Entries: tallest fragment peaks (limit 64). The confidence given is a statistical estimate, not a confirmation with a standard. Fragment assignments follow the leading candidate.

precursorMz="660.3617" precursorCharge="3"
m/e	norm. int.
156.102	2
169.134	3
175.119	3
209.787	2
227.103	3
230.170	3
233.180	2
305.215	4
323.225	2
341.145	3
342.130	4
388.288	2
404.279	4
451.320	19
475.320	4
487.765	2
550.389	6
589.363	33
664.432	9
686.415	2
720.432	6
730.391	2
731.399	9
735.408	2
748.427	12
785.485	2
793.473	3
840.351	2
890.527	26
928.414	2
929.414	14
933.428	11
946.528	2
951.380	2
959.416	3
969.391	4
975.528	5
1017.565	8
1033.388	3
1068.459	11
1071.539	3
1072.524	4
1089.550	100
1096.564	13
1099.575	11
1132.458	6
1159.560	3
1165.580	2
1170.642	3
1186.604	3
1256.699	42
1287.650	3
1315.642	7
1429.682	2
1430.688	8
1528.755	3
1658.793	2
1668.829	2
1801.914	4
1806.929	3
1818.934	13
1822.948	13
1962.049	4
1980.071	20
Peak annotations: 451.320 [y1] | 550.389 [y2] | 664.432 [y3] | 793.473 [y4] | 890.527 [y5] | 748.427 [b4] | 487.765 [b6^2] | 1089.550 [b7] | 1186.604 [b8] | 1315.642 [b9] | 1429.682 [b10] | 1528.755 [b11] | 1430.688 [y10-NH3] | 731.399 [b4-NH3] | 1071.539 [b7-H2O] | 1072.524 [b7-NH3] | 720.432 [a4] | 1287.650 [a9] | 227.103 [int EP] | 341.145 [int PEN] | 342.130 [int PED] | 305.215 [intact tag]
Top hit: (+304.21)-RASEPEDPENVK(+304.21)
Estimated probability: 99%
Molecular formula: C72[13C]14H141N19[15N]4O29
Theoretical neutral mass: 1978.0617 Da
Mass error: +0.8 ppm
Bonds covered: 7 of 11
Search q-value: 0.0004
Species: Python bivittatus

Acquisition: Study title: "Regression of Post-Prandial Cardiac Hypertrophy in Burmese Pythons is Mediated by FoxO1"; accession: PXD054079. Sample organism: Python bivittatus. The sample: material: heart ventricle tissue; mixed: pooled feeding timepoints (TMT multiplex). The peptides result from digestion with trypsin. Data were collected on Q Exactive HF-X. Fragments with a clear isotope pattern were recalculated as singly charged ions.